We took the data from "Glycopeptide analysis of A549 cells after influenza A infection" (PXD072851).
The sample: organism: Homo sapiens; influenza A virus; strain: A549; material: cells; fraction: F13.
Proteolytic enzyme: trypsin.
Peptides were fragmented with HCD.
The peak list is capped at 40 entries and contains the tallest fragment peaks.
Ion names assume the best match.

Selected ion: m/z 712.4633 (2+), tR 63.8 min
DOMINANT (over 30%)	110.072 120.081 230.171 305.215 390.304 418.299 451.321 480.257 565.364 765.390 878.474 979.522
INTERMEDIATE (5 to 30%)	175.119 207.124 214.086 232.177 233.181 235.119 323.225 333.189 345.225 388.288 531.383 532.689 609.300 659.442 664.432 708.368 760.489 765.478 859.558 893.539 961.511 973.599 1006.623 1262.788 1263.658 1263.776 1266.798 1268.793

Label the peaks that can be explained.
y1 +K(+304.21) at 451.321, y2 +N at 565.364, y3 +V at 664.432, y4 +T at 765.478, y5 +Q at 893.539, y6 +L at 1006.623, b1 +(+304.21)-I at 418.299, b2 +L at 531.383, b3 +Q at 659.442, b4 +T at 760.489, b5 +V at 859.558, b6 +N at 973.599, a1 at 390.304, cleaved tag at 305.215

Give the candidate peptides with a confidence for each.
(+304.21)-ILQTVNK(+304.21)
Chance of being right: 0.99